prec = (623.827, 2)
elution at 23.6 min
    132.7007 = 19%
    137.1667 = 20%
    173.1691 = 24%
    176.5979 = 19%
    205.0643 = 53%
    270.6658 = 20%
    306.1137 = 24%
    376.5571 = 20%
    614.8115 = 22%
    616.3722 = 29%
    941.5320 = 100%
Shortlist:
* M[+15.9949]GTPIDLSAVAR [probable, 90%]
Modifications: oxidation on M1 | Elemental formula: C52H91N15O18S | Monoisotopic mass: 1245.6387 Da | Explained intensity: 65% | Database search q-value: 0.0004 | Protein match: Type 1 encapsulin shell protein (CPZ25_005460, A0A4P9C5Y2) | Position in protein: 96-107 | Observed mass: 1245.639 Da | Stretches of unproven order: M1-G2, P4-D6, L7-R12
Assignments: b2 = 205.0643, b3 = 306.1137, precursor-H2O++ = 614.8115, y6 = 616.3722, y9 = 941.5320

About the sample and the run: The sample was taken from Eubacterium maltosivorans. Sample details: material: cells; medium: basal medium with 2.5 g/L peptone and 2.5 g/L yeast extract; treatment: betaine; dose: 20 mM; time: late exponential phase. Proteins were proteolysed with trypsin. Acquisition: HCD on Orbitrap Exploris 480.